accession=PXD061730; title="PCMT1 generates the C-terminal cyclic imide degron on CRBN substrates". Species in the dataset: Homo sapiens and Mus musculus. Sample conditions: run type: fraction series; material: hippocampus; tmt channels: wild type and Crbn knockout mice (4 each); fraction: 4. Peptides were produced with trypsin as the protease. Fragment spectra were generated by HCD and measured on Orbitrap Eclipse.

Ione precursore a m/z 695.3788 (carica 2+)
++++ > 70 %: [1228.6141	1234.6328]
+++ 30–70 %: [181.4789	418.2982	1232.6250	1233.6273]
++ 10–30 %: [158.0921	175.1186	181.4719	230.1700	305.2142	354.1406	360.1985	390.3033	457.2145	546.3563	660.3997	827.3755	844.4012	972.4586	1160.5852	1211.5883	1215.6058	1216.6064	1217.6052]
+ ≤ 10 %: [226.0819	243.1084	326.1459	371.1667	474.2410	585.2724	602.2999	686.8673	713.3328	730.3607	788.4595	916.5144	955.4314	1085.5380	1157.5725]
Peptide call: [TMTpro]-LQNQQNGQR (confident, 99%)
Formula: C50[13C]7H97N19[15N]2O19 | Precursor error: -1.1 ppm | Share of listed intensity explained: 36% | Cleavages seen: 7 of 8 | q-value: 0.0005 | Residues whose order the peaks leave open: G7-Q8
Ion assignments: 158.0921 y1-NH3, 175.1186 y1, 305.2142 intact tag, 360.1985 y3, 371.1667 int QNQ, 390.3033 a1, 418.2982 b1, 457.2145 y4-NH3, 474.2410 y4, 546.3563 b2, 585.2724 y5-NH3, 602.2999 y5, 660.3997 b3, 686.8673 parent-NH3++, 713.3328 y6-NH3, 730.3607 y6, 788.4595 b4, 827.3755 y7-NH3, 844.4012 y7, 916.5144 b5, 955.4314 y8-NH3, 972.4586 y8